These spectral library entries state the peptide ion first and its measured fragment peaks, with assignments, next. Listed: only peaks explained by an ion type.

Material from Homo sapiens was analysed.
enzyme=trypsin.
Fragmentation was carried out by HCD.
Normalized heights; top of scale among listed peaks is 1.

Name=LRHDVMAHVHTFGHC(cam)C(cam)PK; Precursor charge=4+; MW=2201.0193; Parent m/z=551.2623
195.089 : 0.09 "int(GH)"
209.104 : 0.14 "int(AH)"
209.141 : 0.17 "int(HV-CO)"
226.155 : 0.16 "y2-H2O"
237.136 : 0.29 "int(HV)"
239.115 : 0.07 "int(HT)"
244.167 : 0.33 "y2"
253.166 : 0.16 "b2-NH3"
261.643 : 0.29 "b4++"
270.192 : 0.08 "b2"
311.177 : 0.06 "b5++"
404.198 : 0.15 "y3"
407.252 : 0.07 "b3"
480.746 : 0.20 "b8++"
522.281 : 1.00 "b4"
564.226 : 0.32 "y4"
572.246 : 0.07 "y9++"
621.352 : 0.38 "b5"
701.280 : 0.07 "y5"
751.386 : 0.15 "b13++"
752.385 : 0.32 "b6"
758.309 : 0.25 "y6"
795.434 : 0.22 "a7"
823.427 : 0.62 "b7"
905.389 : 0.17 "y7"
960.489 : 0.25 "b8"
1006.425 : 0.20 "y8"
1031.559 : 0.17 "a9"
1059.560 : 0.16 "b9"
$$$$
P(correct): 99%

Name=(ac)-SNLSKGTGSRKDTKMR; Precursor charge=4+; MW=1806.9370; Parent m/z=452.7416
102.056 : 0.39 "a1"
130.050 : 0.30 "b1"
175.119 : 0.32 "y1"
200.139 : 0.24 "int(NL-CO)"
201.123 : 0.08 "int(LS)"
216.135 : 0.16 "int(SK)"
226.083 : 0.25 "b2-H2O"
228.134 : 0.11 "int(NL)"
244.093 : 0.11 "b2"
268.155 : 0.51 "y4++"
306.160 : 0.28 "y2"
434.253 : 0.11 "y3"
455.585 : 0.13 "y12+++"
484.597 : 0.34 "y13+++"
522.290 : 0.28 "y14+++"
535.303 : 0.16 "y4"
539.796 : 0.21 "y9++"
560.305 : 0.12 "y15+++"
560.641 : 0.14 "y15+++ isotope"
590.313 : 0.12 "y10++"
609.823 : 0.12 "y11-H2O++"
618.828 : 1.00 "y11++"
637.330 : 0.09 "b12++"
682.875 : 0.15 "y12++"
726.393 : 0.52 "y13++"
$$$$
P(correct): 99%

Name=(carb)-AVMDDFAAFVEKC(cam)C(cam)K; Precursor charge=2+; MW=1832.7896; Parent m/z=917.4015
129.102 : 0.30 "y1-H2O"
130.086 : 0.13 "y1-NH3"
147.113 : 0.21 "y1"
186.124 : 0.19 "a2"
214.119 : 1.00 "b2"
231.116 : 0.11 "int(VM)"
290.150 : 0.11 "int(FAA)"
307.143 : 0.24 "y2"
334.140 : 0.11 "int(DFA)"
345.160 : 0.21 "b3"
346.143 : 0.12 "int(VMD)"
362.102 : 0.46 "int(MDD)"
449.165 : 0.17 "y3-H2O"
461.170 : 0.25 "int(VMDD)"
467.174 : 0.42 "y3"
575.216 : 0.16 "b5"
595.272 : 0.47 "y4"
706.298 : 0.11 "y5-H2O"
722.285 : 0.11 "b6"
724.309 : 0.40 "y5"
823.381 : 0.31 "y6"
970.451 : 0.32 "y7"
1041.488 : 0.37 "y8"
1112.527 : 0.36 "y9"
1259.592 : 0.15 "y10"
1374.623 : 0.11 "y11"
$$$$
P(correct): 99%

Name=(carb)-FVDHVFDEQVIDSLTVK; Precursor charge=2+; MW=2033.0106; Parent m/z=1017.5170
147.113 : 0.54 "y1"
163.086 : 0.27 "a1"
191.082 : 0.48 "b1"
209.140 : 0.29 "int(HV-CO)"
225.098 : 0.34 "int(DH-CO)"
237.134 : 0.28 "int(HV)"
246.181 : 0.39 "y2"
253.093 : 0.38 "int(DH)"
258.108 : 0.22 "int(EQ)"
347.229 : 0.45 "y3"
352.161 : 0.45 "int(VDH)"
460.311 : 0.16 "y4"
499.230 : 0.53 "int(DHVF)"
514.241 : 0.46 "a4"
542.235 : 1.00 "b4"
547.345 : 0.54 "y5"
641.302 : 0.41 "b5"
662.373 : 0.37 "y6"
775.458 : 0.23 "y7"
788.373 : 0.22 "b6"
903.399 : 0.18 "b7"
1160.502 : 0.44 "b9"
1246.646 : 0.20 "y11"
1259.572 : 0.29 "b10"
1393.717 : 0.52 "y12"
1492.784 : 0.17 "y13"
1493.792 : 0.21 "y13 isotope"
$$$$
P(correct): 99%